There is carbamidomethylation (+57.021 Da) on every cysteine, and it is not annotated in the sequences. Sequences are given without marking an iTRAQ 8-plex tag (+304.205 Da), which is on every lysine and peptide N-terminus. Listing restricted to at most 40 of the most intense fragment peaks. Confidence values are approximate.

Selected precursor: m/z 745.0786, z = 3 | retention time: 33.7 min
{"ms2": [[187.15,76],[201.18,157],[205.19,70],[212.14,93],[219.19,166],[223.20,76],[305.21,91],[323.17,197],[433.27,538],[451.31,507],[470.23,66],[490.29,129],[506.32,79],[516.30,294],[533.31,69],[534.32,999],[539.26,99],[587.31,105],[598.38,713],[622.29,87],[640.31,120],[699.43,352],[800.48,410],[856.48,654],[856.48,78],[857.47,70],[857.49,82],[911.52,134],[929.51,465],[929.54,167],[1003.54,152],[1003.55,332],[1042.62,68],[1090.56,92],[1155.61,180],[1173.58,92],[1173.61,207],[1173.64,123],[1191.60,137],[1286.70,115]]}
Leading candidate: QTPPQFSTIETTFK - 99%
Mods: only the fixed ones | Formula: C88[13C]14H161N23[15N]2O30 | Theoretical neutral mass: 2232.2252 Da | Mass error: -5.0 ppm | Explained intensity: 62% | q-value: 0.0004 | Taxon: Arachis hypogaea | Order not fixed by the main ion series: P3-Q5, S7-T8
Annotation: {"451.31": "y1", "598.38": "y2", "699.43": "y3", "800.48": "y4", "929.51": "y5", "1042.62": "y6", "433.27": "b1", "534.32": "b2", "856.48": "b5", "1003.55": "b6", "911.52": "y5-H2O", "516.30": "b2-H2O", "1173.61": "b8-H2O", "1286.70": "b9-H2O", "506.32": "a2", "305.21": "whole tag"}

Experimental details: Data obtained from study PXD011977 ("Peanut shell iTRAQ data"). Species of origin: Arachis hypogaea. Sample conditions: run type: fraction series; material: shell; extract: high-pH reversed-phase peptide fraction; itraq channels: mixed treatment conditions. Proteins were subjected to digestion with trypsin. Measured on TripleTOF 5600.